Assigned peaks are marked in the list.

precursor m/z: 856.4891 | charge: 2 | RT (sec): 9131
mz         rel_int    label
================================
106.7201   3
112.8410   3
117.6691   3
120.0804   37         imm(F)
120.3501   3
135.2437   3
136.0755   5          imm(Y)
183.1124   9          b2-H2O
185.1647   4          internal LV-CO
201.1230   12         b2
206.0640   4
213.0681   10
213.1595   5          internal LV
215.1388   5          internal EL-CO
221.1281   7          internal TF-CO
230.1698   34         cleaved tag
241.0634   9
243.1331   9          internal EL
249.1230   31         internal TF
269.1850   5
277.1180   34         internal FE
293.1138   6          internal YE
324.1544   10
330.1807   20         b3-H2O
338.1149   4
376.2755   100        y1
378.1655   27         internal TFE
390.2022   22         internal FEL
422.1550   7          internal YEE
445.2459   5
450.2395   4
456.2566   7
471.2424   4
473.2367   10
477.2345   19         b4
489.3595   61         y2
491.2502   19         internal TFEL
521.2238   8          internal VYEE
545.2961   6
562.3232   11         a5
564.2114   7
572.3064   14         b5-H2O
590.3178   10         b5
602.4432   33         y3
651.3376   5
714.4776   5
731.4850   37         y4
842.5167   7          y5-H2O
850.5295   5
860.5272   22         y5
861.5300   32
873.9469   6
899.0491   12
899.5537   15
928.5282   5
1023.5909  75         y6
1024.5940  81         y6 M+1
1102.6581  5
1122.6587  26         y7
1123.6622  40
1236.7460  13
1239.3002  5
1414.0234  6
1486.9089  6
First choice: VTFELVYEELLK(+229.16) (99%)
Modified residues: a TMT 6/10/11-plex tag on K12
Elemental formula: C79[13C]4H131N14[15N]O23
Monoisotopic mass: 1710.9647 Da
Error: -0.6 ppm
Cleavages seen: 9 of 11
From protein: Inter-alpha-trypsin inhibitor heavy chain 4 (ITIH4, A0ABI7XZM6)
Organism: Felis catus
Measured neutral mass: 1710.964 Da

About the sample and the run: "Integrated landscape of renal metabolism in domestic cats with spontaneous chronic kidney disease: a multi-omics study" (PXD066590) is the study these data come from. Species sampled: Felis catus. The sample: material: kidney medulla. Digested with trypsin. For these measurements the instrument was Orbitrap Fusion Lumos.